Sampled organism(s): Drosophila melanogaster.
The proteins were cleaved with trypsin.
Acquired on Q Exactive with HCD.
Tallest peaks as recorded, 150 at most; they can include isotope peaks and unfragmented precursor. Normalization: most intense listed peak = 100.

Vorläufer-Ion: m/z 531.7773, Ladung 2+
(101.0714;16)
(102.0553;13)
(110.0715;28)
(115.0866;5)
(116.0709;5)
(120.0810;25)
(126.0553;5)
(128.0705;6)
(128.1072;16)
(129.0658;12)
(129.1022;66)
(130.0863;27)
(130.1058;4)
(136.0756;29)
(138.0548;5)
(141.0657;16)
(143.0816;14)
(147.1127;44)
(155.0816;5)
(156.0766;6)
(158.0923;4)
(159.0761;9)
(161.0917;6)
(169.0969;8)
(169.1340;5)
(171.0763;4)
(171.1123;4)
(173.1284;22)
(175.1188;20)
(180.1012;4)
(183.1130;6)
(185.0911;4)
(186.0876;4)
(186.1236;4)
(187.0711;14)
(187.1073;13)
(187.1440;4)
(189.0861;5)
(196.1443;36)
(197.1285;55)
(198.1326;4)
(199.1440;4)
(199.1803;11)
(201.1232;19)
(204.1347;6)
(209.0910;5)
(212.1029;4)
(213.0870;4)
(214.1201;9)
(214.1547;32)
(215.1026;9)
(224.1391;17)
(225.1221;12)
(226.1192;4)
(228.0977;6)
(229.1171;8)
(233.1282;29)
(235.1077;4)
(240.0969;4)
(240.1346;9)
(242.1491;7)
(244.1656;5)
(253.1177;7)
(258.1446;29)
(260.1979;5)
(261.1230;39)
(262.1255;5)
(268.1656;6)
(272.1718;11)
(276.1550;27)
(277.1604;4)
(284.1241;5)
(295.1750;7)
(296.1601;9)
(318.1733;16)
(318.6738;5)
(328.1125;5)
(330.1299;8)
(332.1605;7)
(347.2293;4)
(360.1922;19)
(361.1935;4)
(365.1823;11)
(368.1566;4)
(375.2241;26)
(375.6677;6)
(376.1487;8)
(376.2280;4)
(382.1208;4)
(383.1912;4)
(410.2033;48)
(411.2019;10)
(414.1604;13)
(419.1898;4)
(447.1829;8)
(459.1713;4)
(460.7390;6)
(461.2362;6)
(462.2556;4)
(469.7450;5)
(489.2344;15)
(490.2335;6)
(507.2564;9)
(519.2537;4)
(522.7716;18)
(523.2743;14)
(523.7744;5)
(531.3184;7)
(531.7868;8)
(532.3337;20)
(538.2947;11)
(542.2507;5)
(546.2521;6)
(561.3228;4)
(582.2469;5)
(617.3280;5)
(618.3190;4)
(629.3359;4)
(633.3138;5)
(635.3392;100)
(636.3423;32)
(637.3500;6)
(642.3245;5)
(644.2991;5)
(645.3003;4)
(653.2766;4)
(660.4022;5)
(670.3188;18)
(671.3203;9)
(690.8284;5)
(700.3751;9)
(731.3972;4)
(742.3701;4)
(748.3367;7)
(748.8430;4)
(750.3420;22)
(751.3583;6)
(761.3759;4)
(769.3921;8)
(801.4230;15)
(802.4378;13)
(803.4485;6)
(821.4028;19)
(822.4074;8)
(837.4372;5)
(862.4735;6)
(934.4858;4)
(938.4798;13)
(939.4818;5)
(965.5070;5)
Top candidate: QLADPYVEK
How sure: confident, 99%
Mods: none | Mass error: +0.7 ppm | Bonds covered: 6 of 8 | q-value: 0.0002 | Order taken from the database: A3-D4, P5-Y6
Assigned peaks: 635.3392 y5, 129.1022 y1-H2O, 410.2033 b4-H2O, 147.1127 y1, 636.3423 y5 13C, 214.1547 a2, 136.0756 immonium Y, 258.1446 y2-H2O, 130.0863 y1-NH3, 276.1550 y2, 375.2241 y3, 360.1922 int(PYV), 821.4028 y7, 522.7716 parent-H2O^2+, 670.3188 b6-H2O, 224.1391 b2-H2O, 101.0714 a1, 318.1733 y5^2+, 489.2344 int(PYVE), 523.2743 parent-H2O^2+ 13C, 102.0553 immonium E, 225.1221 b2-NH3, 507.2564 b5-H2O, 296.1601 b3-NH3, 671.3203 b6-H2O 13C, 822.4074 y7 13C, 376.1487 int(DPY), 769.3921 b7-H2O, 295.1750 b3-H2O, 242.1491 b2, 490.2335 int(PYVE) 13C, 637.3500 y5 13C2, 284.1241 int(ADP), 318.6738 y5^2+ 13C, 617.3280 y5-H2O, 523.7744 parent-H2O^2+ 13C2, 376.2280 y3 13C, 277.1604 y2 13C, 130.1058 y1-H2O 13C, 618.3190 y5-NH3, 934.4858 y8, 361.1935 int(PYV) 13C